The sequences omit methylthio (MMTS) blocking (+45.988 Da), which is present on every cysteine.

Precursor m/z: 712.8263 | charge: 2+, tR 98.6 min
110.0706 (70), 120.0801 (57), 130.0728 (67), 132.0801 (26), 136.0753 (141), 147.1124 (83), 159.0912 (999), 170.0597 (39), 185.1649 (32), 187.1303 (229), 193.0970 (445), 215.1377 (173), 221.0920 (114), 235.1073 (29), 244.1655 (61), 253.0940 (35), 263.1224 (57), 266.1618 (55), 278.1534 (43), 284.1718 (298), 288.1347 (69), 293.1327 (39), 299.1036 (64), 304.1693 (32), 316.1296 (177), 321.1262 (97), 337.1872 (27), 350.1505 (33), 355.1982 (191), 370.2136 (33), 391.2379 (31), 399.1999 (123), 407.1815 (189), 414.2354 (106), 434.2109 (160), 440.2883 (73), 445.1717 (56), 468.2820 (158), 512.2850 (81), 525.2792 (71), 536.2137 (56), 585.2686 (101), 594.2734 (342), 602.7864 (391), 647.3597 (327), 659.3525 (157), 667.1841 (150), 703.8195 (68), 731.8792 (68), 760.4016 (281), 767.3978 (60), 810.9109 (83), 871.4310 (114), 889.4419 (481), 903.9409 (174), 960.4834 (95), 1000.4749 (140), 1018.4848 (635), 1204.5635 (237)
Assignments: 110.0706 = imm(H); 120.0801 = imm(F); 136.0753 = imm(Y); 147.1124 = y1; 159.0912 = imm(W); 193.0970 = a2; 221.0920 = b2; 253.0940 = int(DH); 266.1618 = y2-H2O; 284.1718 = y2; 288.1347 = int(WE-CO); 316.1296 = int(WE); 350.1505 = int(YW); 399.1999 = y3; 445.1717 = int(WEE); 512.2850 = y4; 536.2137 = b4; 594.2734 = y9-NH3^2; 602.7864 = y9^2; 659.3525 = y5; 703.8195 = parent-H2O^2; 760.4016 = y6; 871.4310 = y7-H2O; 889.4419 = y7; 1000.4749 = y8-H2O; 1018.4848 = y8; 1204.5635 = y9
Putative IDs:
- GYWEETFLDHK [high, 99%]
Molecular formula: C67H89N15O20
Calculated mass: 1423.6408 Da
Error: -2.0 ppm
Matched intensity: 65%
Organism: Heligmosomoides polygyrus

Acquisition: Material from Heligmosomoides polygyrus bakeri was analysed. Conditions of this sample: material: excretory-secretory products; time: L4 stage (6 days post infection). Protease used: trypsin. The mass spectrometer used for acquisition was LTQ Orbitrap Elite.